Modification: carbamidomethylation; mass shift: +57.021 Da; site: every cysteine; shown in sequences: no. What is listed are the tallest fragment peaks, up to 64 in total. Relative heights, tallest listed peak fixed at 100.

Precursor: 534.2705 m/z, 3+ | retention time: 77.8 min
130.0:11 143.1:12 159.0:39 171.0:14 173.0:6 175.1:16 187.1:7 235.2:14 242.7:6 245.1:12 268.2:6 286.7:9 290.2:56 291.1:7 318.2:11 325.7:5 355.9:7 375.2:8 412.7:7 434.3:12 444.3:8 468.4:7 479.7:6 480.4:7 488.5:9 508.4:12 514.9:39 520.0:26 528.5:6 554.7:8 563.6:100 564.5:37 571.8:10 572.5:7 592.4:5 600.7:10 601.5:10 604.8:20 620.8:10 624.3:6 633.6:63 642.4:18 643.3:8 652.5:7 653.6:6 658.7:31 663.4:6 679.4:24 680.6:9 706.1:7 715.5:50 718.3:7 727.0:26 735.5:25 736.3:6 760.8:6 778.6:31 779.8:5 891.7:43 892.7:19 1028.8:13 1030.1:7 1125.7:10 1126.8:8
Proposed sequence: MWGTPHLVDFIER
Reliability: confident, 99%
Close rivals: none
Modified residues: none
Calculated monoisotopic mass: 1599.7868 Da
Precursor mass error: +1.8 ppm
Bonds covered: 9 of 12
Measured neutral mass: 1599.790 Da
Assignments:
y1 175.1
y5 679.4
y6 778.6
y7 891.7
y8 1028.8
y8^2 514.9
y9 1125.7
y9^2 563.6
y11^2 642.4
y12^2 735.5
b2 318.2
b3 375.2
b6^2 355.9
b7^2 412.7
y11-18^2 633.6
a2 290.2
W immonium 159.0
y5 iso1 680.6
y6 iso1 779.8
y7 iso1 892.7
y9 iso1 1126.8

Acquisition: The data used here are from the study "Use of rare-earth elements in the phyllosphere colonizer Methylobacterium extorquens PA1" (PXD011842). In terms of species, the sample is from Methylorubrum extorquens PA1. Sample details: strain: PA1; material: bacterial cells. The digesting enzyme was trypsin. MS/MS on Orbitrap Fusion, fragmentation by HCD. Low-resolution MS/MS; allow 0.5 m/z on fragment masses.